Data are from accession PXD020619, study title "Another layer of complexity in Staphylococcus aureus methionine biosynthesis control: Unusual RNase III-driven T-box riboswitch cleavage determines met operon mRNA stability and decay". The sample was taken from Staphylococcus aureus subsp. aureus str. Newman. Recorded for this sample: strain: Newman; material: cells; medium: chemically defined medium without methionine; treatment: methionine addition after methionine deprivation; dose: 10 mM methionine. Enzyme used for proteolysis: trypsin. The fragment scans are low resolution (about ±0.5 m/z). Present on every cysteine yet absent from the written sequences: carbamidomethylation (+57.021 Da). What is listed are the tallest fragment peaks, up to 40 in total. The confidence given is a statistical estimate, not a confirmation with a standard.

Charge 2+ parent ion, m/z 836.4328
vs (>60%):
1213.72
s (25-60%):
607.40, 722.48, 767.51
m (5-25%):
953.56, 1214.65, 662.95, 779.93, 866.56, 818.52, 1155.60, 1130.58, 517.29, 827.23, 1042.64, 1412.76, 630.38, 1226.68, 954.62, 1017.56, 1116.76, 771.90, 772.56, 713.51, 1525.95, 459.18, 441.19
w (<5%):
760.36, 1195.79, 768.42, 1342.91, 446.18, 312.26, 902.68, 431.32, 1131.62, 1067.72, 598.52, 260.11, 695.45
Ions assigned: 1213.72 y11, 607.40 y11²⁺, 722.48 y13²⁺, 767.51 y7, 953.56 y9, 1214.65 y11 13C, 662.95 y12-H2O²⁺, 779.93 y14²⁺, 866.56 y8, 1155.60 b10, 517.29 y5, 1042.64 b9, 1412.76 b13, 630.38 y6, 1226.68 b11, 954.62 y9 13C, 1116.76 y10, 713.51 y13-H2O²⁺, 1525.95 b14, 459.18 b4, 441.19 b4-H2O, 1195.79 y11-H2O, 768.42 y7 13C, 446.18 y4, 312.26 b3-H2O, 431.32 a4, 598.52 y11-H2O²⁺, 260.11 y2
Match: IDTEPYSVHLAGELK (99%)
Modifications: none
Molecular formula: C75H118N18O25
Mass error: -0.3 ppm
Order not shown by the fragments: T3-E4, G12-E13